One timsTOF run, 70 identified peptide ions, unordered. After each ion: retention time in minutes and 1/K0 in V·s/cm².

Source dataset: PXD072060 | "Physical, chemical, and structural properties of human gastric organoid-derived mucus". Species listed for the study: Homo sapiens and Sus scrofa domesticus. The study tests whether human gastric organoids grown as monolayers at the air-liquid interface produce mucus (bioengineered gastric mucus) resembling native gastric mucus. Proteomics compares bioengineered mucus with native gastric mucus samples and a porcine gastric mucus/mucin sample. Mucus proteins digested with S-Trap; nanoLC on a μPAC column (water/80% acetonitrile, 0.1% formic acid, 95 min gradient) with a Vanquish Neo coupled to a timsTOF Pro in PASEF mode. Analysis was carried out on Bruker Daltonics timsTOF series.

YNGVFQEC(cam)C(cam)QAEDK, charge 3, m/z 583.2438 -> 1/K0 0.777, RT 21.6 min
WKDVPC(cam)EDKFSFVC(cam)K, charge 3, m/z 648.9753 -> 1/K0 0.846, RT 36.0 min
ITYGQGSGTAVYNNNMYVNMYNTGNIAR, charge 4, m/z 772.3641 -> 1/K0 0.928, RT 44.9 min
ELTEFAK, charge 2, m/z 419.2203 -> 1/K0 0.753, RT 16.9 min
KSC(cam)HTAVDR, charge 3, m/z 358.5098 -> 1/K0 0.704, RT 1.7 min
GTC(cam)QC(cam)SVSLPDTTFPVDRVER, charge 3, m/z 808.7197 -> 1/K0 0.901, RT 41.2 min
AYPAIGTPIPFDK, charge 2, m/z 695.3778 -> 1/K0 0.935, RT 43.1 min
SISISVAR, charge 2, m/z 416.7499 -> 1/K0 0.754, RT 21.6 min
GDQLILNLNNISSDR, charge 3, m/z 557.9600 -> 1/K0 0.767, RT 45.0 min
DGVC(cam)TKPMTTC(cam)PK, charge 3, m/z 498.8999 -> 1/K0 0.803, RT 14.5 min
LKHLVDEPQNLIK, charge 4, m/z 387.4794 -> 1/K0 0.711, RT 28.9 min
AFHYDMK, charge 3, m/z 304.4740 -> 1/K0 0.640, RT 14.8 min
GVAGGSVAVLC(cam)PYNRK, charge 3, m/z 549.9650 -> 1/K0 0.812, RT 27.9 min
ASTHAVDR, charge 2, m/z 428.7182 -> 1/K0 0.773, RT 1.8 min
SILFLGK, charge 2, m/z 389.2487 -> 1/K0 0.728, RT 35.7 min
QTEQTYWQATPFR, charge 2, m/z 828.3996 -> 1/K0 0.995, RT 36.6 min
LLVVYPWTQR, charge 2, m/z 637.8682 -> 1/K0 0.900, RT 45.9 min
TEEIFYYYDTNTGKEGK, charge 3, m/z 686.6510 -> 1/K0 0.900, RT 33.2 min
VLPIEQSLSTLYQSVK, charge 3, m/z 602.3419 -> 1/K0 0.843, RT 67.4 min
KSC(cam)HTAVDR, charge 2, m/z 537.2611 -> 1/K0 0.841, RT 1.7 min
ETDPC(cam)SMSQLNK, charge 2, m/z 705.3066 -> 1/K0 0.920, RT 18.1 min
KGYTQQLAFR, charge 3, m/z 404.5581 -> 1/K0 0.713, RT 21.9 min
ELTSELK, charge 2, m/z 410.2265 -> 1/K0 0.768, RT 13.9 min
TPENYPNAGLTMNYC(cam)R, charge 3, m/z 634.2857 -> 1/K0 0.874, RT 31.4 min
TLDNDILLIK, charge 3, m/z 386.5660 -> 1/K0 0.678, RT 42.2 min
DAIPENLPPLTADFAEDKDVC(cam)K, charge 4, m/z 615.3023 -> 1/K0 0.817, RT 49.0 min
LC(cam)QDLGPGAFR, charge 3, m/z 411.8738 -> 1/K0 0.706, RT 28.5 min
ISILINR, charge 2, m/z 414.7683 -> 1/K0 0.743, RT 30.8 min
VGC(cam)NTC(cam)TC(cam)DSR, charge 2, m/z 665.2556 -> 1/K0 0.902, RT 4.0 min
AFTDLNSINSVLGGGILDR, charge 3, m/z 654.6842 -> 1/K0 0.882, RT 63.6 min
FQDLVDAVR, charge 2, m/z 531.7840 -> 1/K0 0.828, RT 31.3 min
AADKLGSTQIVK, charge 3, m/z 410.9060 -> 1/K0 0.733, RT 17.2 min
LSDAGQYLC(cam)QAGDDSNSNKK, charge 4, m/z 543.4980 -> 1/K0 0.776, RT 23.1 min
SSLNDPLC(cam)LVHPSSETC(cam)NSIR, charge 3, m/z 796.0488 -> 1/K0 0.888, RT 42.4 min
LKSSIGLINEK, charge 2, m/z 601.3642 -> 1/K0 0.902, RT 23.6 min
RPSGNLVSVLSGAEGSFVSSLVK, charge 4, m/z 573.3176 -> 1/K0 0.841, RT 72.8 min
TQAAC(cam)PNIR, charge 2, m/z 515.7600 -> 1/K0 0.791, RT 10.7 min
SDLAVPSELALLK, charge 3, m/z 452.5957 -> 1/K0 0.749, RT 50.5 min
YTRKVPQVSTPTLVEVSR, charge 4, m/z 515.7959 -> 1/K0 0.810, RT 32.1 min
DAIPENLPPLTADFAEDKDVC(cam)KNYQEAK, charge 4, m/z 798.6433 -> 1/K0 0.949, RT 48.8 min
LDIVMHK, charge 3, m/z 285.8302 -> 1/K0 0.622, RT 18.1 min
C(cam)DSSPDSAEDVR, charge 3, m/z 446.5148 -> 1/K0 0.750, RT 9.6 min
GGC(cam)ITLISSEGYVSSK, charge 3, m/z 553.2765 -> 1/K0 0.811, RT 34.9 min
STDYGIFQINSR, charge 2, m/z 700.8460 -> 1/K0 0.932, RT 36.8 min
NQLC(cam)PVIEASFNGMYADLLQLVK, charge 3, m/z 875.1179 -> 1/K0 1.017, RT 86.1 min
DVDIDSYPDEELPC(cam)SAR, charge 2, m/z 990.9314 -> 1/K0 1.076, RT 35.6 min
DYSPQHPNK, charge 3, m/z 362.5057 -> 1/K0 0.694, RT 5.3 min
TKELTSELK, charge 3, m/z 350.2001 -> 1/K0 0.687, RT 13.2 min
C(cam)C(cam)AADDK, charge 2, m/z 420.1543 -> 1/K0 0.736, RT 1.7 min
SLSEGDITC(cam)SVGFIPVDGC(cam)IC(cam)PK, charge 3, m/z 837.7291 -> 1/K0 0.886, RT 52.8 min
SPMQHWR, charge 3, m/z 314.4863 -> 1/K0 0.639, RT 11.4 min
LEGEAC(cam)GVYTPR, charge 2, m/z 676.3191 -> 1/K0 0.911, RT 20.6 min
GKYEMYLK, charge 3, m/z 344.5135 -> 1/K0 0.687, RT 19.5 min
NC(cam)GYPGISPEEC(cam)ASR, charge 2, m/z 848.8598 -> 1/K0 0.978, RT 23.1 min
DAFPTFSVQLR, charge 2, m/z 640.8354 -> 1/K0 0.885, RT 46.9 min
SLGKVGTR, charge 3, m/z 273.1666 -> 1/K0 0.670, RT 4.5 min
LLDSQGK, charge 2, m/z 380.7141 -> 1/K0 0.735, RT 5.0 min
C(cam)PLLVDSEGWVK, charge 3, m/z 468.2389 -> 1/K0 0.758, RT 42.4 min
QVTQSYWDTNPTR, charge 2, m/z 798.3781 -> 1/K0 0.972, RT 25.5 min
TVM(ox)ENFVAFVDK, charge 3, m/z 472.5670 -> 1/K0 0.739, RT 52.5 min
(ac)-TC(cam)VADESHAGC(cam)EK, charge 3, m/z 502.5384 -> 1/K0 0.794, RT 7.6 min
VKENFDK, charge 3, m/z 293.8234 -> 1/K0 0.648, RT 4.6 min
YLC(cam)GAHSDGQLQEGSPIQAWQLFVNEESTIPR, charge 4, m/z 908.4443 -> 1/K0 0.983, RT 71.5 min
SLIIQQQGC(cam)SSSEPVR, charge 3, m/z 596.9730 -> 1/K0 0.840, RT 25.8 min
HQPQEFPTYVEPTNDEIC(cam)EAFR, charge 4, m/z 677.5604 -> 1/K0 0.849, RT 47.4 min
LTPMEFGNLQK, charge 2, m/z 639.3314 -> 1/K0 0.900, RT 34.7 min
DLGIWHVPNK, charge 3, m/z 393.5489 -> 1/K0 0.688, RT 34.5 min
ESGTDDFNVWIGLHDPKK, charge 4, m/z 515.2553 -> 1/K0 0.757, RT 43.0 min
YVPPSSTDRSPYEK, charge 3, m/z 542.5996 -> 1/K0 0.750, RT 16.8 min
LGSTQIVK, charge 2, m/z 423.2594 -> 1/K0 0.739, RT 13.6 min